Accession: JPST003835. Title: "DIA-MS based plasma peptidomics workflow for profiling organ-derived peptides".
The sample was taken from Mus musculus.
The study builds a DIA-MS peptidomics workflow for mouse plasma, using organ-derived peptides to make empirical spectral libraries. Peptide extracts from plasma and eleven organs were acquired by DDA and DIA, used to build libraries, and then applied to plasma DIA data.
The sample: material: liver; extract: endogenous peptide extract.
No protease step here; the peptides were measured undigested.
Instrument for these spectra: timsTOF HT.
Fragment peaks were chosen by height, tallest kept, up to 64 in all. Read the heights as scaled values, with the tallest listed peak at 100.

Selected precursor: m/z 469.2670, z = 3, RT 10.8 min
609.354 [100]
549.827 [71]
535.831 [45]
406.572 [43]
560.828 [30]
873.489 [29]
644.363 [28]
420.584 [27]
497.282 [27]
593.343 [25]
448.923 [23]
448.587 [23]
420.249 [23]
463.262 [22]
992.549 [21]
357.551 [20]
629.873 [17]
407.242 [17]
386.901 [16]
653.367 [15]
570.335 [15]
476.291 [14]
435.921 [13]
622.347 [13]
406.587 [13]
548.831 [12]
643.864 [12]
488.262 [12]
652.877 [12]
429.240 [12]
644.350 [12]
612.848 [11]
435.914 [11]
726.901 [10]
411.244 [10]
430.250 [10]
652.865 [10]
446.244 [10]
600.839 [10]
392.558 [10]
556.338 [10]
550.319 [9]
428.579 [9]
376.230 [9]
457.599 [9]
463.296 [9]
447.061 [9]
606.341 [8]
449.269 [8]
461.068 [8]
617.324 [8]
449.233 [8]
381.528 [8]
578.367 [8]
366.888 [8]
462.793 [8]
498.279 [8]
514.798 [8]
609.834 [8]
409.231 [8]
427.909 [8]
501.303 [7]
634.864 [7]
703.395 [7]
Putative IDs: {"TSPKGPSRKSLFT": "99%"}
Modifications: none
Precursor mass error: +4.7 ppm
Explained intensity: 33%
Cleavages seen: 7 of 12
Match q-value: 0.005
Taxon: Mus musculus
Neutral mass: 1404.779 Da
Order taken from the database: G5-S7, R8-L11
Peak labels:
376.230  y_6²⁺
992.549  y_9
560.828  y_10²⁺
609.354  y_11²⁺
406.572  y_11³⁺
652.865  y_12²⁺
570.335  b_11²⁺
643.864  b_12²⁺
449.233  y_4-H2O
488.262  y_9-NH3²⁺
600.839  y_11-NH3²⁺
644.363  y_12-NH3²⁺
634.864  b_12-H2O²⁺
463.262  p-H2O³⁺
703.395  p²⁺
653.367  y_12²⁺ 13C